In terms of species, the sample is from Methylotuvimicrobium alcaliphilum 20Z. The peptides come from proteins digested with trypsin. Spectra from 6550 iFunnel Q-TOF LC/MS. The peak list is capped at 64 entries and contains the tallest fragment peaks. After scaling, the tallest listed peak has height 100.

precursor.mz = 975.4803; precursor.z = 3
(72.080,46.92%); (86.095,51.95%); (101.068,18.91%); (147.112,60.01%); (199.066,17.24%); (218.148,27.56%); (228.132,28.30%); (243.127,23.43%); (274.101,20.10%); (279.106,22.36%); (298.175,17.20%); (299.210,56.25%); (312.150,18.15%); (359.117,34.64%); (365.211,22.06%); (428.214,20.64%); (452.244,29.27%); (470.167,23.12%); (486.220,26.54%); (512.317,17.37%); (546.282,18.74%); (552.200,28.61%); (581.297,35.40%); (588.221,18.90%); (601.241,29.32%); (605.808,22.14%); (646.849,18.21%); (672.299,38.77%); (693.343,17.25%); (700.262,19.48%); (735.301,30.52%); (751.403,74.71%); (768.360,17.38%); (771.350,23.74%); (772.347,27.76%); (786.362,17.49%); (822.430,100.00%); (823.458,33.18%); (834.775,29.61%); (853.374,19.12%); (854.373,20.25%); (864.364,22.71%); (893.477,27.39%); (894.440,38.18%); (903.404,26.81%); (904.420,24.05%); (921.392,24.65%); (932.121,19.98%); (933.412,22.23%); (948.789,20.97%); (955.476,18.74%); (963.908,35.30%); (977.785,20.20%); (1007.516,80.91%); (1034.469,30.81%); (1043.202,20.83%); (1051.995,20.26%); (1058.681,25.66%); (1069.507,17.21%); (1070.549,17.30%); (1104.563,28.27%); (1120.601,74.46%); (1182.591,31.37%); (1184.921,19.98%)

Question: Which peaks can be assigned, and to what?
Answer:
  147.112 y1 +K
  218.148 y2 +A
  365.211 y3 +F
  452.244 y4 +S
  581.297 y5 +E
  751.403 y7 +GI
  822.430 y8 +A
  893.477 y9 +A
  1007.516 y10 +N
  1120.601 y11 +L
  894.440 y25³⁺
  359.117 b3 +END
  588.221 b5 +QT
  735.301 b6 +F
  921.392 b8 +SV
  1034.469 b9 +I
  228.132 int. LN
  428.214 int. QLDA
  486.220 int. IDEQ
  72.080 immonium V
  86.095 immonium L/I

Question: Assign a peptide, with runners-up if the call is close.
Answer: ENDQTFSVIDEQLDAVLNAAGIESFAK 0.90